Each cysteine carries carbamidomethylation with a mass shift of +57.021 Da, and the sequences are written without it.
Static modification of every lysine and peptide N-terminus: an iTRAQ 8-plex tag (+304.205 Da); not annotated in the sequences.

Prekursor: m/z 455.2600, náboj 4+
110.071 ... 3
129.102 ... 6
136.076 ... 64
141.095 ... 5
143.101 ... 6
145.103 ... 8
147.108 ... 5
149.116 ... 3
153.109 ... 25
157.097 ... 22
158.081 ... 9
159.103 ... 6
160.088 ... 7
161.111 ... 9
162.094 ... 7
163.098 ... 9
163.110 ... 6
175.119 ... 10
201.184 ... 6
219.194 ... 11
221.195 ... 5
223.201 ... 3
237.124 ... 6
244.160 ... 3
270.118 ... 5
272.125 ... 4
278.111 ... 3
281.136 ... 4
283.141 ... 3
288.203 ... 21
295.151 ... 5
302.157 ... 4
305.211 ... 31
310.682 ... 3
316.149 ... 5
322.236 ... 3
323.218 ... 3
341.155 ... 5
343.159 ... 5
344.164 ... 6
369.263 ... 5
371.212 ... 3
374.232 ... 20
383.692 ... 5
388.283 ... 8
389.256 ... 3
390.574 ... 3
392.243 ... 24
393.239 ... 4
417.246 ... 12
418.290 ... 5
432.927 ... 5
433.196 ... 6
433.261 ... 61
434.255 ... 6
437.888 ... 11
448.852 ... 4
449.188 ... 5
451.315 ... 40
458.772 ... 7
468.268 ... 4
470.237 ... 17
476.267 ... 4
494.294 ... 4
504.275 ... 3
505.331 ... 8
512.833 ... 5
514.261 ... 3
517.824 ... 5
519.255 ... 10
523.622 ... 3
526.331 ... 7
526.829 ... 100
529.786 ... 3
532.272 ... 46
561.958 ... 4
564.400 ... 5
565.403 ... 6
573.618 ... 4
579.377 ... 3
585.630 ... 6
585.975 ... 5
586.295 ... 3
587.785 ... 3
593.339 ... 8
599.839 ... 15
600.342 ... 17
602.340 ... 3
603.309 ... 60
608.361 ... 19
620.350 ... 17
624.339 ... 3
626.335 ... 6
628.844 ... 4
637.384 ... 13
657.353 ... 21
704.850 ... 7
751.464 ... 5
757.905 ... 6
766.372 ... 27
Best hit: SLDKYADELR 99%
Precursor mass error: -1.9 ppm | Matched intensity: 48% | Bond coverage: 9 of 9 | Measured neutral mass: 1817.011 Da
Ion assignments:
ion	m/z
Imm-Y	136.076
y1+	175.119
y2+	288.203
y5++	302.157
whole tag	305.211
y6++	383.692
b1+	392.243
y3+	417.246
y9+++	476.267
b2+	505.331
y4-H2O+	514.261
b4-H2O++	517.824
b4++	526.829
y4+	532.272
y7++	599.839
y7++ iso1	600.342
b3-H2O+	602.340
y5+	603.309
b5++	608.361
b3+	620.350
y8++	657.353
y6+	766.372

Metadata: The specimen is from Phaeodactylum tricornutum. Sample details: material: cells. The digestion used trypsin. The data come from LTQ Orbitrap Velos.